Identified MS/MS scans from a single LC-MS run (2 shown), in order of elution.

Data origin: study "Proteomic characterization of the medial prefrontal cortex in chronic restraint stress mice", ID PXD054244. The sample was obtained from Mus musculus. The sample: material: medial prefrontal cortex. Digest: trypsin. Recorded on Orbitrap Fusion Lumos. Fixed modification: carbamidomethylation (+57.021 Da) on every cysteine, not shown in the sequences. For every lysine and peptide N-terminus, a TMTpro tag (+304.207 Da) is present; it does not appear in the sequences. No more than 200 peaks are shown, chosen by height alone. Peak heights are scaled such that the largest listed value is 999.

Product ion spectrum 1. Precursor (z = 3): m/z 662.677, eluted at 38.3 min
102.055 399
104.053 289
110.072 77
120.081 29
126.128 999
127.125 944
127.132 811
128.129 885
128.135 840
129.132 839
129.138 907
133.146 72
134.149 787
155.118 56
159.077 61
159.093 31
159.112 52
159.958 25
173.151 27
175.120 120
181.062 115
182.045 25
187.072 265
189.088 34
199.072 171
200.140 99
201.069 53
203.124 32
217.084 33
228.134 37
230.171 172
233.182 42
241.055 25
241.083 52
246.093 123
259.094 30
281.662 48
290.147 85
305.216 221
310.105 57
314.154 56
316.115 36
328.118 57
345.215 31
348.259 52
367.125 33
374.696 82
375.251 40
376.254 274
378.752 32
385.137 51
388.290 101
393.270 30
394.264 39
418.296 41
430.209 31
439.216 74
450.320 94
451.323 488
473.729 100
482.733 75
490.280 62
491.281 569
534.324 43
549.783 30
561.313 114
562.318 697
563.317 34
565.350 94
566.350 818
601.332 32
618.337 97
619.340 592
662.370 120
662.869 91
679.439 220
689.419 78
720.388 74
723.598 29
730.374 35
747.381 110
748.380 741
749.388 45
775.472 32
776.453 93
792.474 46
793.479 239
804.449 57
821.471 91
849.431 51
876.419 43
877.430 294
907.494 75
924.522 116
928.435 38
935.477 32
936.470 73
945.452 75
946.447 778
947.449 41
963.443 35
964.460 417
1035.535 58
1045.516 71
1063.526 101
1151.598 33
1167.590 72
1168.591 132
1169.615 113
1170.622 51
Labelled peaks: 175.120 is y1 | 491.281 is b2 | 562.318 is b3 | 748.380 is b5 | 877.430 is b6 | 730.374 is b5-H2O | 534.324 is a3 | 720.388 is a5 | 849.431 is a6 | 316.115 is int DAE | 102.055 is immonium E | 110.072 is immonium H | 305.216 is whole tag | 126.128 is tag reporter | 127.125 is tag reporter | 127.132 is tag reporter | 128.129 is tag reporter | 128.135 is tag reporter | 129.132 is tag reporter | 129.138 is tag reporter | 133.146 is tag reporter | 134.149 is tag reporter | 563.317 is b3 M+1 | 749.388 is b5 M+1
Call: DAADAEEAHAEGLARR - probable
Chemical formula: C75[13C]7H133N25[15N]2O30; Calculated mass: 1984.9887 Da; Matched intensity: 53%; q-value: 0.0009

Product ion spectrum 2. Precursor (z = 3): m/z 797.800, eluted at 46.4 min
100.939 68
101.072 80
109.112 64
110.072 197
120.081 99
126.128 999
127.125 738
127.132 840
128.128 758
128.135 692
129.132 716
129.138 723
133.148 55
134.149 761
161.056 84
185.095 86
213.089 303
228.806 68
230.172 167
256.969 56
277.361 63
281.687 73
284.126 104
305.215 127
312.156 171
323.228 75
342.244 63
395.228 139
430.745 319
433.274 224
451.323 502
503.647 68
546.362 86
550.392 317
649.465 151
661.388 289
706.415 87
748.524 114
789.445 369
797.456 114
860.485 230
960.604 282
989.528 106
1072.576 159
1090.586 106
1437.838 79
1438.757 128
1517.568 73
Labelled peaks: 451.323 is y1 | 550.392 is y2 | 649.465 is y3 | 748.524 is y4 | 960.604 is y6 | 433.274 is b1 | 546.362 is b2 | 661.388 is b3 | 789.445 is b4 | 860.485 is b5 | 989.528 is b6 | 1090.586 is b7 | 1072.576 is b7-H2O | 185.095 is int PD-CO | 213.089 is int PD | 312.156 is int PDV | 101.072 is immonium Q | 305.215 is whole tag | 126.128 is tag reporter | 127.125 is tag reporter | 127.132 is tag reporter | 128.128 is tag reporter | 128.135 is tag reporter | 129.132 is tag reporter | 129.138 is tag reporter | 133.148 is tag reporter | 134.149 is tag reporter
Call: QLDQAETVLEPDVVVK - probable
Chemical formula: C94[13C]14H181N21[15N]4O34; Calculated mass: 2390.3554 Da; Matched intensity: 82%; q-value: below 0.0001